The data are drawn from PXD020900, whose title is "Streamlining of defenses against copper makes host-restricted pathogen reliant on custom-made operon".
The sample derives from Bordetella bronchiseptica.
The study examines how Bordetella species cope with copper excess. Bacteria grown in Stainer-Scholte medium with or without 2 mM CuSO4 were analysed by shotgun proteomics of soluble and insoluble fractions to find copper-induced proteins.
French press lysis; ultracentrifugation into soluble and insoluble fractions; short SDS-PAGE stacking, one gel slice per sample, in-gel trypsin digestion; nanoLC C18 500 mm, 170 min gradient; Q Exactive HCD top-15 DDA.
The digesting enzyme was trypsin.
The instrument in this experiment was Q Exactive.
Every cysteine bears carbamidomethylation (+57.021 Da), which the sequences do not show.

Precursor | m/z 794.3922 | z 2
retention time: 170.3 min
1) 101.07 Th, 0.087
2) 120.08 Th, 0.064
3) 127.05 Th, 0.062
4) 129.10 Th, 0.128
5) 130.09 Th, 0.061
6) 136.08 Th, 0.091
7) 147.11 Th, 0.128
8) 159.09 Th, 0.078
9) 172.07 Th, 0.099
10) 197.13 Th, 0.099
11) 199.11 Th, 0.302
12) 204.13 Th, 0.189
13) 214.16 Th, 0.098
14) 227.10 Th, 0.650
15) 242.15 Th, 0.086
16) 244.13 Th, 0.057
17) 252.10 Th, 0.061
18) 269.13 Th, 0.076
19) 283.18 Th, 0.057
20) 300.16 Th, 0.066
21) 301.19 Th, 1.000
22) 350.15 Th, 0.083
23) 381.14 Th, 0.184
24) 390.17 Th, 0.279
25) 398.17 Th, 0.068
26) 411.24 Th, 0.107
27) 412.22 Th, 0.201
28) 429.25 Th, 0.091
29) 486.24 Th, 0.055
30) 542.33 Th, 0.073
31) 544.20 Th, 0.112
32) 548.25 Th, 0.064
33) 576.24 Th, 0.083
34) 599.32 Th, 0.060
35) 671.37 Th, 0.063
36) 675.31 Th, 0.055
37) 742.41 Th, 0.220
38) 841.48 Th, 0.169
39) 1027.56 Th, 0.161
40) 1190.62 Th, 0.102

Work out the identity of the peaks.
  147.11 y1+ +K
  204.13 y2+ +G
  301.19 y3+ +P
  429.25 y4+ +Q
  542.33 y5+ +I
  671.37 y6+ +E
  742.41 y7+ +A
  841.48 y8+ +V
  1027.56 y9+ +W
  1190.62 y10+ +Y
  172.07 b2+ +GN
  269.13 b3+ +P
  398.17 b4+ +E
  129.10 y1-H2O+
  130.09 y1-NH3+
  283.18 y3-H2O+
  411.24 y4-H2O+
  412.22 y4-NH3+
  252.10 b3-NH3+
  381.14 b4-NH3+
  544.20 b5-NH3+
  199.11 internal PE-CO
  214.16 internal IQ-CO
  227.10 internal PE
  242.15 internal IQ
  300.16 internal VAE
  350.15 internal YW
  390.17 internal PEY
  486.24 internal WVAE
  576.24 internal PEYW
  675.31 internal PEYWV
  101.07 Q immonium
  136.08 Y immonium
  159.09 W immonium

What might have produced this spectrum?
GNPEYWVAEIQPGK
Match confidence: 99%
Not ruled out: none

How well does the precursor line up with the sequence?
Calculated m/z 794.3937 implies an error of -1.9 ppm.

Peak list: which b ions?
b2, b3 and b4.

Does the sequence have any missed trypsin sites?
No, none.